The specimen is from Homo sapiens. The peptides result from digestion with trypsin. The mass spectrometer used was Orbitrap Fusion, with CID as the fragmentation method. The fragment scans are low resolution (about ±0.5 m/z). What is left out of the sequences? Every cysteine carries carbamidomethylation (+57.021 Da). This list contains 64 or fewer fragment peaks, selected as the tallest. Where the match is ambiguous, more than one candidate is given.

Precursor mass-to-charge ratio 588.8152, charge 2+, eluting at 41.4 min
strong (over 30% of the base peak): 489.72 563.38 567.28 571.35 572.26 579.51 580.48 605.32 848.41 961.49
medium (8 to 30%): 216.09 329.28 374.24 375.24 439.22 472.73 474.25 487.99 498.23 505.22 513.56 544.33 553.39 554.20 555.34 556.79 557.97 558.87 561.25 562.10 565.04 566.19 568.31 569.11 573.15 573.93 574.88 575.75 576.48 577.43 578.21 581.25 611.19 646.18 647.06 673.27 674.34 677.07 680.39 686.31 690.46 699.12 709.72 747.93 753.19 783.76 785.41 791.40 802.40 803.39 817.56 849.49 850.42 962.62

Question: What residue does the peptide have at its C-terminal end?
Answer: The residue is arginine (R).

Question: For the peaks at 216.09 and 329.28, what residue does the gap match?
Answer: The gap equals 113.19 and corresponds to leucine or isoleucine (L/I), which has a residue mass of 113.08.

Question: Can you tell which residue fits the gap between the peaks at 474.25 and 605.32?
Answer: The gap comes to 131.07. The residue that fits is methionine (M), residue mass 131.04.

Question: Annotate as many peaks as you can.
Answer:
- y3 +SLR, 375.24
- y4 +V, 474.25
- y5 +M, 605.32
- y6 +W, 791.40
- y7 +G, 848.41
- y8 +I, 961.49
- b2 +TN, 216.09
- b3 +I, 329.28
- b7, 802.40
- b6-NH3, 686.31
- precursor-H2O^2, 579.51
- b7+i, 803.39
- y7+i, 849.49
- y8+i, 962.62

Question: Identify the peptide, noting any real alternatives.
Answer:
1) TNIGWMVSLR (firm)

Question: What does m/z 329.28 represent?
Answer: m/z 329.28, ion b3, the first 3 residues (TNI), charge 1+.